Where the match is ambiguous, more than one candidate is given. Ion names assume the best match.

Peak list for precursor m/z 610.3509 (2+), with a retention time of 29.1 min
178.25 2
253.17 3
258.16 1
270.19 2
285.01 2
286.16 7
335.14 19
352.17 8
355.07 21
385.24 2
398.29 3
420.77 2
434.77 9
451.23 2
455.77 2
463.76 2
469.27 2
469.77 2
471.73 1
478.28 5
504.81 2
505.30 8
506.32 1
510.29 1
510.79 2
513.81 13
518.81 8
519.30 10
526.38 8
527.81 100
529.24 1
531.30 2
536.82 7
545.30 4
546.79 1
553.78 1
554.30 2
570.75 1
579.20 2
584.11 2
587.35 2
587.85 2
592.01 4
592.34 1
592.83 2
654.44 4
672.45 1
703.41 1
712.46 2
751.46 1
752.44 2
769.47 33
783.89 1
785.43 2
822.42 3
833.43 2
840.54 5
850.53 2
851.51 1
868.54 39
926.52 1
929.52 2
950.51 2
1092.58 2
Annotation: 527.81 -> b9++, 868.54 -> b8, 769.47 -> b7, 519.30 -> b9-NH3++, 434.77 -> b8++, 352.17 -> y2, 526.38 -> b4, 518.81 -> b9-H2O++, 286.16 -> int(VW), 840.54 -> a8, 545.30 -> y9-NH3++, 654.44 -> b6, 822.42 -> y7, 398.29 -> b3, 253.17 -> b2-NH3, 950.51 -> y8, 385.24 -> b7++, 451.23 -> y3, 270.19 -> b2, 752.44 -> b7-NH3, 850.53 -> b8-H2O, 851.51 -> b8-NH3, 258.16 -> int(VW-CO), 751.46 -> b7-H2O
Candidate sequences:
- IRKKGADVWF [0.99]
Explained intensity: 66% | Protein match: Protein S100-A8 (S100A8, P05109) | Taxon: Homo sapiens | Precursor neutral mass: 1218.687 Da | Order taken from the database: I1-R2, G5-A6

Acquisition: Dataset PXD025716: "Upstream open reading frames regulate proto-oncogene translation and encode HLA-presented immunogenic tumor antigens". Species: Homo sapiens. Undigested sample; no protease applied. The technique used to fragment the peptides was CID.